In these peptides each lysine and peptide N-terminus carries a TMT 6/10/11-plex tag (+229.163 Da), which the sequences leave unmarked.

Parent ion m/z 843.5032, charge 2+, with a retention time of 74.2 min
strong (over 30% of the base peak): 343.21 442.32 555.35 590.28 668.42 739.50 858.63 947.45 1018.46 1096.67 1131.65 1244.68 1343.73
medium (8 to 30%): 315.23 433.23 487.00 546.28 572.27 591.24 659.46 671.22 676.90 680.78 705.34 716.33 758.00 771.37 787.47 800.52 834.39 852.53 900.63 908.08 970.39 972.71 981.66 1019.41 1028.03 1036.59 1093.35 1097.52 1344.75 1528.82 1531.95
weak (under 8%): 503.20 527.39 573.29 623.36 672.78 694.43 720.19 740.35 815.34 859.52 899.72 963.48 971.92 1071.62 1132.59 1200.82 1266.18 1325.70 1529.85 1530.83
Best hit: LVLLALEDGSALSR (0.99)
Modified residues: only the fixed ones
Calculated mass: 1684.9926 Da
Intensity explained: 67%
Bond coverage: 8 of 13
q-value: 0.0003
Measured neutral mass: 1684.992 Da
Order taken from the database: G9-R14
Annotated peaks:
mz,ion
315.23,a1
343.21,b1
442.32,b2
527.39,a3
555.35,b3
572.27,y6-H2O
590.28,y6
591.24,y6 13C
668.42,b4
705.34,y7
739.50,b5
740.35,b5 13C
834.39,y8
852.53,b6
947.45,y9
963.48,b7-H2O
981.66,b7
1018.46,y10
1019.41,y10 13C
1096.67,b8
1097.52,b8 13C
1131.65,y11
1132.59,y11 13C
1244.68,y12
1325.70,y13-H2O
1343.73,y13
1344.75,y13 13C

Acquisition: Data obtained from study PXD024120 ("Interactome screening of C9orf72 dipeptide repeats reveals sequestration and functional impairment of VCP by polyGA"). Taxonomy: Homo sapiens. The sample: strain: HEK293T; material: cells; extract: streptavidin pull-down of biotinylated proteins; mixed conditions: BioID2 alone, BioID2-polyGP, -polyGA, -polyPA, -polyGR, -polyPR, pools. Proteins were proteolysed with trypsin. MS/MS on Orbitrap Fusion Lumos, fragmentation by CID. Low-resolution MS/MS; allow 0.5 m/z on fragment masses.